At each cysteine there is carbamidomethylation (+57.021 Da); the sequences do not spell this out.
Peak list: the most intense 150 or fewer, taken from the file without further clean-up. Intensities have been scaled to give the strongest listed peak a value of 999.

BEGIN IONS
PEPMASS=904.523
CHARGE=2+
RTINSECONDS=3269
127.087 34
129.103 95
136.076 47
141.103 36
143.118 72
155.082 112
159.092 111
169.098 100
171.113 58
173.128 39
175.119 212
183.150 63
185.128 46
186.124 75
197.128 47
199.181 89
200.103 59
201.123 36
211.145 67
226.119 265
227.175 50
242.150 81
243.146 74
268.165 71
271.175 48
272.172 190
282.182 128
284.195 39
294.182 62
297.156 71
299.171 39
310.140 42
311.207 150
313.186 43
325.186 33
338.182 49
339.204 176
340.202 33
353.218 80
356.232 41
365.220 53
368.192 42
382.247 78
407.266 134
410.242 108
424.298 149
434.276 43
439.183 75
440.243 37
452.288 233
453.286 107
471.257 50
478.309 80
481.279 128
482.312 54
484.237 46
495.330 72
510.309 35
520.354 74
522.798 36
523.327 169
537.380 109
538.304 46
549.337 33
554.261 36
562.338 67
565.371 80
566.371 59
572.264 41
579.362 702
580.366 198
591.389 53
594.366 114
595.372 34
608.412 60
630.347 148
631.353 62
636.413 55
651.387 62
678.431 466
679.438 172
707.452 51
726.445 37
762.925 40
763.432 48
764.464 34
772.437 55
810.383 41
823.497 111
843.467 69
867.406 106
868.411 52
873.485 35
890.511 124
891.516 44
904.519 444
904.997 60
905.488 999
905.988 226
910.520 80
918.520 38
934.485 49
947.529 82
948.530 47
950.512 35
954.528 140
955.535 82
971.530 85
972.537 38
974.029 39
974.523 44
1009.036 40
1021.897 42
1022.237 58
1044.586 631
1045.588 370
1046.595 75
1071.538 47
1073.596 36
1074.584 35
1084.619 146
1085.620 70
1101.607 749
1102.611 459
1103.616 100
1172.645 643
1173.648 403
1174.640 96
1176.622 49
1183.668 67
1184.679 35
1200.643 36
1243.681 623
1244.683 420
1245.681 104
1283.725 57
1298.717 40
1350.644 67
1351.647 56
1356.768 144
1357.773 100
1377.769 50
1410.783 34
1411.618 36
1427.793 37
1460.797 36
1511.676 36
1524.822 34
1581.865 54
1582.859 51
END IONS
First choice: LLGPALAAGPGPDVPPLPR - high
Mods: none
Elemental formula: C84H138N22O22
Theoretical neutral mass: 1807.0356 Da
Cleavages seen: 15 of 18
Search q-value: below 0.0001
Species: Frankia alni
Measured neutral mass: 1807.031 Da
Peak assignments:
175.119,y1
272.172,y2
482.312,y4
579.362,y5
678.431,y6
890.511,y8
947.529,y9
1044.586,y10
522.798,y10++
1101.607,y11
1172.645,y12
1243.681,y13
1356.768,y14
1427.793,y15
762.925,y16++
1581.865,y17
227.175,b2
284.195,b3
452.288,b5
565.371,b6
636.413,b7
707.452,b8
764.464,b9
562.338,y5-NH3
873.485,y8-NH3
1410.783,y15-NH3
434.276,b5-H2O
199.181,a2
537.380,a6
608.412,a7
127.087,int GP-CO
141.103,int PA-CO
143.118,int LG-CO
155.082,int GP
169.098,int PA
171.113,int LG
183.150,int PL-CO
185.128,int AL
197.128,int VP
200.103,int AAG
211.145,int PL
226.119,int GPA
268.165,int LGP
282.182,int PAL
294.182,int VPP
297.156,int AAGP
313.186,int LAAG
339.204,int LGPA
353.218,int PALA
407.266,int VPPL
481.279,int PALAAG
566.371,b6 iso1
580.366,y5 iso1
679.438,y6 iso1
763.432,y16++ iso1
891.516,y8 iso1
948.530,y9 iso1
1045.588,y10 iso1
1046.595,y10 iso2
1102.611,y11 iso1
1103.616,y11 iso2
1173.648,y12 iso1
1244.683,y13 iso1
1245.681,y13 iso2
1357.773,y14 iso1
1582.859,y17 iso1

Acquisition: In terms of species, the sample is from Frankia alni ACN14a. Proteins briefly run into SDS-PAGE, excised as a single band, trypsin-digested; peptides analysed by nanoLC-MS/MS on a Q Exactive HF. Recorded for this sample: strain: ACN14a. Proteins were cut into peptides with trypsin.